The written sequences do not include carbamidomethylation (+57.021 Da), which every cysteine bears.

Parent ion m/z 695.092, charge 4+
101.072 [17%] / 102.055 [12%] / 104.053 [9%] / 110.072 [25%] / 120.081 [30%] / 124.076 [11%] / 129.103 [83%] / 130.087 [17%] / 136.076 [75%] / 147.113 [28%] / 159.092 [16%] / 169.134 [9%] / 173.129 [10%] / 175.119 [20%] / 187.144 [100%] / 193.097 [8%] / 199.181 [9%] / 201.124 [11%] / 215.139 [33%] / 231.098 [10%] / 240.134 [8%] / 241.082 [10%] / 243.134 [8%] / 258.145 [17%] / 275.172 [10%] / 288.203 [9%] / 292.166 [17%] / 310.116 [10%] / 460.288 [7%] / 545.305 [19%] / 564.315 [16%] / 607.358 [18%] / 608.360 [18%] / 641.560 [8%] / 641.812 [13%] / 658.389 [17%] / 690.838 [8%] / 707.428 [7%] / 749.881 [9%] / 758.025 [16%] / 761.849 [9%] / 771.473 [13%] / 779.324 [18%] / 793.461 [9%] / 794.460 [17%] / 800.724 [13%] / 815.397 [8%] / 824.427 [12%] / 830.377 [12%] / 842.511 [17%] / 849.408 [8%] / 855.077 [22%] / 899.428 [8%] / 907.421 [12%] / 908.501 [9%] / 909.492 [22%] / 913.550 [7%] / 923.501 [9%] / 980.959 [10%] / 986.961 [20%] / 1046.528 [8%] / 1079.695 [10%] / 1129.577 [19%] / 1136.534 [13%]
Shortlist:
1. TIYKLEEQLHNEMQLKDEMEQK: 99%
Monoisotopic mass: 2776.3412 Da
Explained intensity: 56%
Source protein: Rho-associated protein kinase 1 (ROCK1, Q13464)
Taxon: Homo sapiens
Neutral mass: 2776.339 Da
Order not fixed by the main ion series: T1-I2, L5-L9, N11-E12, Q14-L15, D17-E20
Ion assignments: 147.113 = y1 | 275.172 = y2 | 779.324 = y6 | 907.421 = y7 | 761.849 = y12++ | 830.377 = y13++ | 1136.534 = y18++ | 758.025 = y18+++ | 800.724 = y19+++ | 855.077 = y20+++ | 641.560 = y20++++ | 215.139 = b2 | 749.881 = b12++ | 815.397 = b13++ | 129.103 = y1-H2O | 130.087 = y1-NH3 | 258.145 = y2-NH3 | 187.144 = a2 | 690.838 = precursor-NH3++++ | 243.134 = internal LE | 292.166 = internal YK | 101.072 = imm. Q | 102.055 = imm. E | 104.053 = imm. M | 110.072 = imm. H | 136.076 = imm. Y | 641.812 = y20++++ iso1

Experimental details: The material is from Homo sapiens. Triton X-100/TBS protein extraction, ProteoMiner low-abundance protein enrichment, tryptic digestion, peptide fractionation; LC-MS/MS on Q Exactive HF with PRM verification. Sample details: material: bladder tissue; method: LC-MS/MS, Q Exactive HF. The proteins underwent trypsin digestion. Tandem mass spectra were obtained by HCD.